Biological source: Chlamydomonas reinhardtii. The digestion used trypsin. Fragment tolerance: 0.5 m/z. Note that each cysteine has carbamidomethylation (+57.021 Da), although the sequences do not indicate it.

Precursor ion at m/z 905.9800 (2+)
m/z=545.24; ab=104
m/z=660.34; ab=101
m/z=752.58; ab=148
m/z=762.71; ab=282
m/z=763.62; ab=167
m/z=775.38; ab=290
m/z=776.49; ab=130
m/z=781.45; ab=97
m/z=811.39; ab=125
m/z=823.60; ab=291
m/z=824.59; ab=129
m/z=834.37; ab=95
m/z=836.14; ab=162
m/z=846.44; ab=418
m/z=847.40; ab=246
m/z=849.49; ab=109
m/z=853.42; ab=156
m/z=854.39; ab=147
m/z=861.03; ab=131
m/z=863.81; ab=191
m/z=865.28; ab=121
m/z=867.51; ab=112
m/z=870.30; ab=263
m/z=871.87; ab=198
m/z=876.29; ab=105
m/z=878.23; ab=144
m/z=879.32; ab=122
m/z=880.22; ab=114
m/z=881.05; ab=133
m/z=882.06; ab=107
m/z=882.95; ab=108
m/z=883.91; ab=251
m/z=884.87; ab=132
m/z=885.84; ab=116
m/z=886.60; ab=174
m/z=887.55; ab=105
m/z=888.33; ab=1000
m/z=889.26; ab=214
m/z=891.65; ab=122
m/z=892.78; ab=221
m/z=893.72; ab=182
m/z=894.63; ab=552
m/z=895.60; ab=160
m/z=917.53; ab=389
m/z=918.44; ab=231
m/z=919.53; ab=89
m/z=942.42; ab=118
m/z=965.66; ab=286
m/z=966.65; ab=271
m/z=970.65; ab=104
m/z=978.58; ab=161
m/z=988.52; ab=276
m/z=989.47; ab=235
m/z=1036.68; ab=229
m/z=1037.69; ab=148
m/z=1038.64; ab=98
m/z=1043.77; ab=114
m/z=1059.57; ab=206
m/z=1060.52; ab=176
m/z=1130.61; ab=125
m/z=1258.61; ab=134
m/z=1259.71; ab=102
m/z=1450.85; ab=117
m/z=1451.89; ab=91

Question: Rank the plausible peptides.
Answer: GLVAVLGAAAAAADDALADR
Estimated probability: 99%

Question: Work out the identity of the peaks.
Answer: y5 (545.24), y6 (660.34), b9 (752.58), y7 (775.38), y7 13C (776.49), b10 (823.60), b10 13C (824.59), y8 (846.44), y8 13C (847.40), b11 (894.63), b11 13C (895.60), y9 (917.53), y9 13C (918.44), b12 (965.66), y10 (988.52), b13 (1036.68), b13 13C (1037.69), y11 (1059.57), y11 13C (1060.52), y12 (1130.61), y14 (1258.61), y14 13C (1259.71), b17 (1450.85), b17 13C (1451.89)